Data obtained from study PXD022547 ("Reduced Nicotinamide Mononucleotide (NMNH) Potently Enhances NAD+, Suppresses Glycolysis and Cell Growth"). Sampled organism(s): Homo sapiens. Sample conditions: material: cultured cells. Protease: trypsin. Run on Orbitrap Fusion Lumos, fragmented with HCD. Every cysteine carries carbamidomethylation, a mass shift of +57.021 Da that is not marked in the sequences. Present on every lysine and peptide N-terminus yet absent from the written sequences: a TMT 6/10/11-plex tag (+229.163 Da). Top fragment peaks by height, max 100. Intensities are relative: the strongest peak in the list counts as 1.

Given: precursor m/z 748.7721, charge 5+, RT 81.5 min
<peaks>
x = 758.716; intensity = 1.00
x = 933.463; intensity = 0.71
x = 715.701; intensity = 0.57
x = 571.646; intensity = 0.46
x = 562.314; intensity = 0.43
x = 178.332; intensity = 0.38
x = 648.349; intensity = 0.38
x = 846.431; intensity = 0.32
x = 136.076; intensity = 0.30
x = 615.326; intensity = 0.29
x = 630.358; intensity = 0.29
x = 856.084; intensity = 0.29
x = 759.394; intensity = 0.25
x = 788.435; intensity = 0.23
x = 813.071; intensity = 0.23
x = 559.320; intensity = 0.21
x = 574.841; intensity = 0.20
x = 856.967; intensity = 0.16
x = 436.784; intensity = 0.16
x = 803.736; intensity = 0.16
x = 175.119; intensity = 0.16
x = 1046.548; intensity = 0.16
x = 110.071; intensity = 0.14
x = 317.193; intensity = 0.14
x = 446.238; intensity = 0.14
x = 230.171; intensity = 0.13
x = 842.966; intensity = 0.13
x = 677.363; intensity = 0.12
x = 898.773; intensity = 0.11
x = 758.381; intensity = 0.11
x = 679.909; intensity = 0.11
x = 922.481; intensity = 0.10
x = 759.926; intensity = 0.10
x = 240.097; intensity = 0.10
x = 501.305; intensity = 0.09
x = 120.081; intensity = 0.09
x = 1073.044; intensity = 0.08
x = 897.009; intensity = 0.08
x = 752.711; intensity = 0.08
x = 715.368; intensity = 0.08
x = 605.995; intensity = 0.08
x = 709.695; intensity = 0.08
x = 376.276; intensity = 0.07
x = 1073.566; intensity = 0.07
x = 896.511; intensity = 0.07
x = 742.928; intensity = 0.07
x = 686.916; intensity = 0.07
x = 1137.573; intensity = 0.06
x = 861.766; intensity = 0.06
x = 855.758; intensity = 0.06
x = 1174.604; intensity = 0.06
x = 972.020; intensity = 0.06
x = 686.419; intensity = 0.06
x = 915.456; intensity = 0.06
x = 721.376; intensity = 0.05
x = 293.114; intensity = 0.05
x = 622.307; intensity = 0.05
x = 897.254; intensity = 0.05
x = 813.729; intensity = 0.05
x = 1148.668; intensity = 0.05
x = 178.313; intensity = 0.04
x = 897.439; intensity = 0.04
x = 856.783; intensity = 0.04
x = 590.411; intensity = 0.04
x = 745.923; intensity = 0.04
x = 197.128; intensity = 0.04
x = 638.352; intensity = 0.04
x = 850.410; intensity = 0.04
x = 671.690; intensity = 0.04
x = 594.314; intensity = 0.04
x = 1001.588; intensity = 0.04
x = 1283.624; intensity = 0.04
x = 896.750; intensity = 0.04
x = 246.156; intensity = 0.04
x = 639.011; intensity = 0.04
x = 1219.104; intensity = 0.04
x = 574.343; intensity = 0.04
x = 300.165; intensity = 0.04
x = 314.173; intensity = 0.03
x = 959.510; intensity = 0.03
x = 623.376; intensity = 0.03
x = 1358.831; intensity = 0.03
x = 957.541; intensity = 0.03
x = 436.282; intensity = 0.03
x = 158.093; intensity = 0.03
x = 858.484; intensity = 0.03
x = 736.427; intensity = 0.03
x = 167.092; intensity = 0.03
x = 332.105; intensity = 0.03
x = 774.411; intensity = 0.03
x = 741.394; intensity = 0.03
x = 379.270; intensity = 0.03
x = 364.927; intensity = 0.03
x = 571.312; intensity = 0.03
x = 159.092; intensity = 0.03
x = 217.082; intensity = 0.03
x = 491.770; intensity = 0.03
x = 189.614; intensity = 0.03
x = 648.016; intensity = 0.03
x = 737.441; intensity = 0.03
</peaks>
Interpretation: AKVDEFPLCGHMVSDEYEQLSSEALEAAR
How sure: 0.99
Close rivals: none
PTMs: only the fixed ones
Formula: C156[13C]8H257N39[15N]2O54S2
Precursor error: -0.9 ppm
Matched intensity: 70%
Cleavages seen: 25 of 28
Protein: Large ribosomal subunit protein uL16 (RPL10, P27635)
Position in protein: 41-69
Organism: Homo sapiens
Precursor neutral mass: 3738.824 Da
Assigned peaks:
| m/z | ion |
|---|---|
| 758.716 | b16 3+ |
| 933.463 | y9 |
| 715.701 | b15 3+ |
| 571.646 | b11 3+ |
| 648.349 | b13 3+ |
| 846.431 | y8 |
| 136.076 | imm. Y |
| 615.326 | b12 3+ |
| 630.358 | y6 |
| 856.084 | b18 3+ |
| 759.394 | y7 |
| 788.435 | b10 2+ |
| 813.071 | b17 3+ |
| 559.320 | y5 |
| 574.841 | b6 2+ |
| 856.967 | b11 2+ |
| 436.784 | b4 2+ |
| 175.119 | y1 |
| 1046.548 | y10 |
| 110.071 | imm. H |
| 317.193 | y3 |
| 446.238 | y4 |
| 230.171 | cleaved tag |
| 677.363 | b14 3+ |
| 898.773 | b19 3+ |
| 679.909 | b8 2+ |
| 922.481 | b12 2+ |
| 759.926 | b9 2+ |
| 501.305 | b5 2+ |
| 120.081 | imm. F |
| 1073.044 | b15 2+ |
| 1137.573 | b16 2+ |
| 1174.604 | y11 |
| 972.020 | b13 2+ |
| 915.456 | y9-H2O |
| 293.114 | internal EY |
| 1148.668 | b6 |
| 1283.624 | b18 2+ |
| 246.156 | y2 |
| 1219.104 | b17 2+ |
| 300.165 | y3-NH3 |
| 314.173 | internal EAL |
| 158.093 | y1-NH3 |
| 741.394 | y7-H2O |
| 379.270 | b3 2+ |
| 217.082 | internal SE |